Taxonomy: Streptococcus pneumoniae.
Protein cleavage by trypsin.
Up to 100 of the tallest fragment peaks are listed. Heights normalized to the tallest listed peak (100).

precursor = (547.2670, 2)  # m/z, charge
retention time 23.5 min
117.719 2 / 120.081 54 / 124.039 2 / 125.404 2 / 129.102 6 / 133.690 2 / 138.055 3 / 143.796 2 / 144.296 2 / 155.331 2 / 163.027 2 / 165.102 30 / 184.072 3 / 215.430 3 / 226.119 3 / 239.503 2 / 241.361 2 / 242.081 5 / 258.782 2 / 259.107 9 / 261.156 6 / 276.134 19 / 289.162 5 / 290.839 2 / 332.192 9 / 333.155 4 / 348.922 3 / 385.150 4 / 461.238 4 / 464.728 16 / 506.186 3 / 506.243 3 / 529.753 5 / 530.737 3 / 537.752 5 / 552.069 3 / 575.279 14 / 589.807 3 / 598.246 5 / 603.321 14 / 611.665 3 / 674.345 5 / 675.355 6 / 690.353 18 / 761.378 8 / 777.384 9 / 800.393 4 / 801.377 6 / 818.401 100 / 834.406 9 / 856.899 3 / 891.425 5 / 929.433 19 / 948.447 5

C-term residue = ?
Residue: lysine (K).

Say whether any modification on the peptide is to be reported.
None.

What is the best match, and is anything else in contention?
- FQGSVNEANK [99%]

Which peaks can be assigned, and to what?
120.08 (F immonium) | 129.10 (y1-H2O) | 259.11 (b2-NH3) | 261.16 (y2) | 276.13 (b2) | 332.19 (y3) | 333.16 (b3) | 461.24 (y4) | 464.73 (y9-H2O++) | 575.28 (y5) | 674.35 (y6) | 761.38 (y7) | 800.39 (y8-H2O) | 801.38 (y8-NH3) | 818.40 (y8) | 929.43 (y9-NH3)

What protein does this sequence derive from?
Inosine-5'-monophosphate dehydrogenase (guaB, A0A4J1YEE0), residues 408 to 417.

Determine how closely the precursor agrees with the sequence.
With a calculated m/z of 547.2673, the error comes to -0.5 ppm.

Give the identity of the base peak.
The peak at m/z 818.401 is y8: the last 8 residues (GSVNEANK), charge 1+.

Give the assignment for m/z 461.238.
That's y4 at m/z 461.238, in other words the last 4 residues (EANK), charge 1+.